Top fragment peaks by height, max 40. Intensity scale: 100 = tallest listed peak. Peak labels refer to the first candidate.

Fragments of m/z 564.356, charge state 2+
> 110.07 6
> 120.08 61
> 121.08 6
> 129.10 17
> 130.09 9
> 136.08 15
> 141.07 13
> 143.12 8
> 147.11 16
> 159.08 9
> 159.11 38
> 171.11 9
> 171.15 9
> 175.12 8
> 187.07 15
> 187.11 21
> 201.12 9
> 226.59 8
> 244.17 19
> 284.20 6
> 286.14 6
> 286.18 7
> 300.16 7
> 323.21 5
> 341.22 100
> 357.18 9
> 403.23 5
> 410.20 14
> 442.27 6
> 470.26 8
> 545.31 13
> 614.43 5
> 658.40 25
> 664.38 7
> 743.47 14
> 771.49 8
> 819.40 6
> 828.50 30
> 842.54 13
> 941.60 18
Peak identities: y1-18 = 129.10 | y1-17 = 130.09 | y1 = 147.11 | a2 = 159.11 | b2 = 187.11 | internal IGL = 284.20 | b3 = 286.18 | internal VEA = 300.16 | y6 = 614.43 | y7 = 743.47 | y8 = 842.54 | y9 = 941.60
Candidate: SVVVEAIGLLK
Posterior probability: 0.99
Calculated monoisotopic mass: 1126.6962 Da | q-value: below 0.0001 | Order taken from the database: S1-V2, A6-L10

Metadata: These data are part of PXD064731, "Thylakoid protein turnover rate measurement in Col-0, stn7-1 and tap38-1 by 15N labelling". The sample was prepared from Arabidopsis thaliana. Sample conditions: strain: Col-0; genotype: wild type; treatment: 15N metabolic labelling. enzyme=trypsin. Fragmentation by HCD; spectra measured on Orbitrap Exploris 240.